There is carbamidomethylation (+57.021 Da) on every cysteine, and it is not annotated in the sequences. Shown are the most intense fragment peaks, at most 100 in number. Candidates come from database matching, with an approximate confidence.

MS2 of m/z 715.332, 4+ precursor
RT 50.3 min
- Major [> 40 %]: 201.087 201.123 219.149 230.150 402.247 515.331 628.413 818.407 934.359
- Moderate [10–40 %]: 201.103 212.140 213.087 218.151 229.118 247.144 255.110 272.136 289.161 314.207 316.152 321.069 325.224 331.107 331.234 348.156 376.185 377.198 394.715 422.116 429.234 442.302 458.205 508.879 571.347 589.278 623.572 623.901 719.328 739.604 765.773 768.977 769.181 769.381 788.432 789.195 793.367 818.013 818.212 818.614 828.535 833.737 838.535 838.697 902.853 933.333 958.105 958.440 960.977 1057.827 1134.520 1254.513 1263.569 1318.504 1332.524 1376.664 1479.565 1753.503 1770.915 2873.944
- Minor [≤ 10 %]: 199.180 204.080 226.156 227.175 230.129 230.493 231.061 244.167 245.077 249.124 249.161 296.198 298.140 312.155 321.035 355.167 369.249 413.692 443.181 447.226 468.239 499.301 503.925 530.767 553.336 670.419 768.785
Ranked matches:
1) CCTKPESERM(+15.99)PCAEDYLSLILNR - 90%
Mods: oxidation on M10
Elemental formula: C117H192N34O41S4
Theoretical neutral mass: 2857.2867 Da
Share of listed intensity explained: 23%
Cleavages seen: 8 of 22
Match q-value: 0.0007
From protein: Albumin (ALB, B0JYQ0)
Residues the ladder does not order: K4-D15, L17-S18, N22-R23
Peaks accounted for: 515.331 [y4]; 628.413 [y5]; 402.247 [y3]; 934.359 [b15^2]; 321.069 [b2]; 422.116 [b3]; 828.535 [y7]; 272.136 [y2-NH3]; 314.207 [internal-LSL]; 289.161 [y2]; 443.181 [internal-PESE]; 296.198 [internal-LSL-H2O]

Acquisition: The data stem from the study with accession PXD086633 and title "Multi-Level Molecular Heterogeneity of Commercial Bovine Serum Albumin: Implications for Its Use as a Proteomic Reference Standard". Species of origin: Bos taurus. Sample conditions: material: commercial serum albumin preparation; commercial source: Merck-Sigma; extract: reduced, carbamidomethylated, trypsin digest. The sample was digested using trypsin. MS/MS on Q Exactive, fragmentation by HCD.